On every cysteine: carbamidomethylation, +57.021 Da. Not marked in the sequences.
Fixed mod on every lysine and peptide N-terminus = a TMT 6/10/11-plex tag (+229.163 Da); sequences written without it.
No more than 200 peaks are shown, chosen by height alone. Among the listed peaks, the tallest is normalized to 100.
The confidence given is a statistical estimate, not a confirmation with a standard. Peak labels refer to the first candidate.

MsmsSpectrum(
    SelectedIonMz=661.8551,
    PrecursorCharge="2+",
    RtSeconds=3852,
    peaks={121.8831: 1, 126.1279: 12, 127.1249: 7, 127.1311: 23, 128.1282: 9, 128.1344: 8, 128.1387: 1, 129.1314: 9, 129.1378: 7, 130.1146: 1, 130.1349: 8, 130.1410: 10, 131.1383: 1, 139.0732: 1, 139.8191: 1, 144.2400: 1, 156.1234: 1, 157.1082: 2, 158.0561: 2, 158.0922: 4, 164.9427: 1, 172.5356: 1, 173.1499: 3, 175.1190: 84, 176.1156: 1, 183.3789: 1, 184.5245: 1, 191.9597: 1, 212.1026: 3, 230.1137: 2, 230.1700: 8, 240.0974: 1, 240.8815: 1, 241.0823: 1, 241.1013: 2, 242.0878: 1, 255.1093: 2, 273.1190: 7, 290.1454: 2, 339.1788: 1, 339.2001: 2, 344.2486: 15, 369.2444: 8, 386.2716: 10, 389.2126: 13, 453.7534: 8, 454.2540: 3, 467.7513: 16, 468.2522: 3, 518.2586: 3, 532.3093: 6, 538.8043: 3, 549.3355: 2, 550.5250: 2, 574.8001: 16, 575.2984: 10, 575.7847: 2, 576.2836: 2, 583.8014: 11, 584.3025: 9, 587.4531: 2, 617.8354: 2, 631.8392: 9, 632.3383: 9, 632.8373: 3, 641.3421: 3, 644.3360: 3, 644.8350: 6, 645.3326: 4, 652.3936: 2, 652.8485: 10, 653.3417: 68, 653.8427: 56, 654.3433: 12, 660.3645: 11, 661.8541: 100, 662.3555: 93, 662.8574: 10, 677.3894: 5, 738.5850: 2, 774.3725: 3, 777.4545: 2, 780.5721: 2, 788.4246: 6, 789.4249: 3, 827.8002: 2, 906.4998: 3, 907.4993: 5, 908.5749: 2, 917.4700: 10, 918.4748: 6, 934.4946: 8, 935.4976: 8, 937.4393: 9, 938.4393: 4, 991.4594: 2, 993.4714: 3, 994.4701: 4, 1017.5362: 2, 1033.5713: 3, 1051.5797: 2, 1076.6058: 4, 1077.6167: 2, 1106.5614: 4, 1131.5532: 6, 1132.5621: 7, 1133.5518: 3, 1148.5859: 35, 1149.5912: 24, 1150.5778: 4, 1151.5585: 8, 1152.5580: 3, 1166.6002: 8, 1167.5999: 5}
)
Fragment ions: 661.85 is precursor^2; 662.36 is precursor^2 iso1; 175.12 is y1; 653.34 is precursor-NH3^2; 653.84 is precursor-NH3^2 iso1; 1148.59 is b7; 1149.59 is b7 iso1; 127.13 is tag reporter; 574.80 is b7^2; 467.75 is b5^2; 389.21 is y3; 654.34 is precursor-NH3^2 iso2; 126.13 is tag reporter; 130.14 is tag reporter; 662.86 is precursor^2 iso2; 652.85 is precursor-H2O^2; 917.47 is b5-NH3; 575.30 is b7^2 iso1; 386.27 is b1; 937.44 is y7; 129.13 is tag reporter; 128.13 is tag reporter; 128.13 is tag reporter; 130.13 is tag reporter; 230.17 is intact tag; 934.49 is b5; 935.50 is b5 iso1; 273.12 is y2-NH3; 127.12 is tag reporter; 1132.56 is b7-NH3 iso1; 129.14 is tag reporter; 1131.55 is b7-NH3; 788.42 is b4-NH3; 532.31 is b2-NH3; 918.47 is b5-NH3 iso1; 677.39 is b3; 158.09 is y1-NH3; 938.44 is y7 iso1; 1033.57 is b6; 906.50 is a5; 468.25 is b5^2 iso1; 774.37 is y6; 518.26 is y4; 789.42 is b4-NH3 iso1; 157.11 is y1-H2O; 549.34 is b2; 290.15 is y2; 131.14 is tag reporter; 128.14 is tag reporter
Proposed peptide: RYQQEVDR 99%
Molecular formula: C53[13C]4H92N17[15N]O18
Matched intensity: 78%
Backbone bonds with an ion: 7 of 7
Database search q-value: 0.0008
Neutral mass: 1321.696 Da

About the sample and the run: Organism: Homo sapiens. The sample: material: lung tissue; clinical group: never-smoker lung adenocarcinoma without EGFR or ALK alteration; extract: tryptic peptides, high-pH reversed-phase fraction, global proteome; fraction: 10. The proteins had been digested by trypsin. Run on Q Exactive, fragmented with HCD.